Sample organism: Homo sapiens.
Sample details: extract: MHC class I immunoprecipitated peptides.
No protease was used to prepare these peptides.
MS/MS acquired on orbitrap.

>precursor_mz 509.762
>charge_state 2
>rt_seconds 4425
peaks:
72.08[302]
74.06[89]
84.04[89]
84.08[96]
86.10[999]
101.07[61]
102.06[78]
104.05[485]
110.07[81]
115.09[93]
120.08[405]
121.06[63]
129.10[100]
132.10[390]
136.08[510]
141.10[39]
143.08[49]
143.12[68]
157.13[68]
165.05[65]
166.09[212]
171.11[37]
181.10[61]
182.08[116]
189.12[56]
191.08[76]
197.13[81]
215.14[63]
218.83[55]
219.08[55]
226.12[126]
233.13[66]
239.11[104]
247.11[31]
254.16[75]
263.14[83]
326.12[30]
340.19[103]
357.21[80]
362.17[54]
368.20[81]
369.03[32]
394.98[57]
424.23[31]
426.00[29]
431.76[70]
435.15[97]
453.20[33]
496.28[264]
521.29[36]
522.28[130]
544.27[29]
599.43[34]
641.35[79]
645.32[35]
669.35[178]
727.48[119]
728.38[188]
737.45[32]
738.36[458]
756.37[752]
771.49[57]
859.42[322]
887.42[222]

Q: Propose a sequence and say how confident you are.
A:
1. RPNPGFSML 99%

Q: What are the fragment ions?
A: 132.10 y1 | 263.14 y2 | 254.16 b2 | 368.20 b3 | 233.13 b4++ | 522.28 b5 | 669.35 b6 | 756.37 b7 | 887.42 b8 | 738.36 b7-H2O | 641.35 a6 | 859.42 a8 | 191.08 SM-CO internal | 219.08 SM internal | 86.10 immonium L/I | 104.05 immonium M | 120.08 immonium F

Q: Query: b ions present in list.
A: b2, b3, b4, b5, b6, b7 and b8.

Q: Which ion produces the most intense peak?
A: You are looking at immonium L/I at m/z 86.10, which corresponds to the immonium ion of leucine or isoleucine.

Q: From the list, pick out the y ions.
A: y1 and y2.